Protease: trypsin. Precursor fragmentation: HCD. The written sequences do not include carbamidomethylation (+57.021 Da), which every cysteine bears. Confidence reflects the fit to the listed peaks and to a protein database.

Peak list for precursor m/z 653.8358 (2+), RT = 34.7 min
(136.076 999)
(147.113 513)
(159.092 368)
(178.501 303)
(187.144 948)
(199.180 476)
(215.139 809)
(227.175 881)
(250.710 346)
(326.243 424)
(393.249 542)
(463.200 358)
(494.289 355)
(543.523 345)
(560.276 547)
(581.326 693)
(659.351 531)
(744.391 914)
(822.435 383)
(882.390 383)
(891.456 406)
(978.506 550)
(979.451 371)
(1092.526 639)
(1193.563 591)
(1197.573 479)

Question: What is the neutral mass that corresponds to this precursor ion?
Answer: Applying (m/z − 1.00728) × 2 yields 1305.657 Da.

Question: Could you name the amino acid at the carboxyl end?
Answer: Lysine (K).

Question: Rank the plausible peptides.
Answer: LTNSFYSTFVK
Confidence: confident, 99%

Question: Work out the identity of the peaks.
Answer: y1+ = 147.113, y3+ = 393.249, y4+ = 494.289, y5+ = 581.326, y6+ = 744.391, y7+ = 891.456, y9+ = 1092.526, y10+ = 1193.563, b2+ = 215.139, a2+ = 187.144, imm(Y) = 136.076

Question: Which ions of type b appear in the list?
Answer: b2.

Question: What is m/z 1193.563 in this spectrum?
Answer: m/z 1193.563 represents y10+, namely the last 10 residues (TNSFYSTFVK), charge 1+.